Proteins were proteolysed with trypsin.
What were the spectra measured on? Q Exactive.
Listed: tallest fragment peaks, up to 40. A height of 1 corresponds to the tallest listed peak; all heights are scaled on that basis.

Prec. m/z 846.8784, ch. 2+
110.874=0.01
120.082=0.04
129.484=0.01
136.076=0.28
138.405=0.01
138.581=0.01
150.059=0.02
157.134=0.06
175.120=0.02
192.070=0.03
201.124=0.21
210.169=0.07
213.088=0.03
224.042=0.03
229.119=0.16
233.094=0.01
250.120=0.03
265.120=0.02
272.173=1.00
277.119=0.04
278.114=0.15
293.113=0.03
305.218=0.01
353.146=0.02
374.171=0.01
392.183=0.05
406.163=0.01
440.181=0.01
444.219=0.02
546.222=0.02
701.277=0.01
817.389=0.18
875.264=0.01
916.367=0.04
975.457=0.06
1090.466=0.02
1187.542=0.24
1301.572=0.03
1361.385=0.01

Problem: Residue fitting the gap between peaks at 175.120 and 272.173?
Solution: The distance between the peaks is 97.053, which fits the residue mass of proline (P), 97.053.

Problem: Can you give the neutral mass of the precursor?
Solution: A neutral mass of 1691.742 Da follows from (m/z − 1.00728) × 2.

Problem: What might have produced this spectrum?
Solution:
  DIYNPDGTPFEGDPR - firm, 99%

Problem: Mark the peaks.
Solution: 272.173: y2 | 136.076: immonium Y | 1187.542: y11 | 201.124: a2 | 817.389: y7 | 229.119: b2 | 278.114: int. YN | 975.457: y9 | 392.183: b3 | 120.082: immonium F | 277.119: int. FE | 1301.572: y12 | 213.088: int. PD | 250.120: int. YN-CO | 546.222: int. PFEGD | 444.219: y4 | 175.120: y1 | 374.171: b3-H2O | 701.277: b6-NH3